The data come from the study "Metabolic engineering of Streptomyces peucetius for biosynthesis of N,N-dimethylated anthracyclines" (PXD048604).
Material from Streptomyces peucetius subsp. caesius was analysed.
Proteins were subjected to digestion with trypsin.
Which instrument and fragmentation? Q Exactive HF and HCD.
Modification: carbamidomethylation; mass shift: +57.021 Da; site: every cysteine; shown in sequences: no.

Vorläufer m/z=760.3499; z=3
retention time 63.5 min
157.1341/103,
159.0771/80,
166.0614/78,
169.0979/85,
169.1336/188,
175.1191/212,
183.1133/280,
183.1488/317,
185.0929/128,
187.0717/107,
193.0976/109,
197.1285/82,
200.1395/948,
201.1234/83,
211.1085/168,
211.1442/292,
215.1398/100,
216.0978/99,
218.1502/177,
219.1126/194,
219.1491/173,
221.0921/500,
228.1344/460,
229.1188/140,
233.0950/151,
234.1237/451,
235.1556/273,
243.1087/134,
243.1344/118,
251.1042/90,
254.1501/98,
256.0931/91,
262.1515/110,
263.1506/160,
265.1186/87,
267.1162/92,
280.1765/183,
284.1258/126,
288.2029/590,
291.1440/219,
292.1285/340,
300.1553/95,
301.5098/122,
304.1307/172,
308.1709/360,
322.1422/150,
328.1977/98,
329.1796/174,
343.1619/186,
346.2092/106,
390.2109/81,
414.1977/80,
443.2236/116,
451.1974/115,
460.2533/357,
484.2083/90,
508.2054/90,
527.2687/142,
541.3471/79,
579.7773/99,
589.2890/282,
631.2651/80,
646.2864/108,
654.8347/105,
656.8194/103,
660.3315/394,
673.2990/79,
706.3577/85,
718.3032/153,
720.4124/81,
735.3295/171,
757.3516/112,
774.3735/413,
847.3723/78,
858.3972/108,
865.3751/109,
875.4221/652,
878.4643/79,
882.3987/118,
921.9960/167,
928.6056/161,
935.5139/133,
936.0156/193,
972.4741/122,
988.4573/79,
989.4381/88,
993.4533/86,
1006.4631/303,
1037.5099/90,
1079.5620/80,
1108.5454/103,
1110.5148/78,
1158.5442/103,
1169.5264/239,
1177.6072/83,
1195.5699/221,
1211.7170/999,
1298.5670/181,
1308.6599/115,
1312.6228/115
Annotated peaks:
mz,ion
200.1395,a2+
201.1234,y2-NH3+
211.1085,b2-NH3+
218.1502,y2+
228.1344,b2+
300.1553,int LDA
304.1307,int ASY-H2O
322.1422,int ASY
328.1977,y3-H2O+
329.1796,y3-NH3+
343.1619,b3+
346.2092,y3+
414.1977,b4+
443.2236,y4-NH3+
460.2533,y4+
484.2083,b5-NH3+
589.2890,y5+
646.2864,b6-H2O+
660.3315,y6+
718.3032,b7-NH3+
735.3295,b7+
757.3516,y7-NH3+
774.3735,y7+
858.3972,y8-NH3+
865.3751,b8-NH3+
875.4221,y8+
882.3987,b8+
988.4573,y9-H2O+
989.4381,y9-NH3+
1006.4631,y9+
1110.5148,b10+
1169.5264,y10+
1298.5670,y11+
Top hit: NLDASYAFVEYMTNAENQAK - 99%
Monoisotopic mass: 2278.0212 Da
Mass error: +2.9 ppm
Share of listed intensity explained: 39%
Backbone bonds with an ion: 15 of 19
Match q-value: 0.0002
Neutral mass: 2278.028 Da
Order taken from the database: N1-L2, S5-A7, A19-K20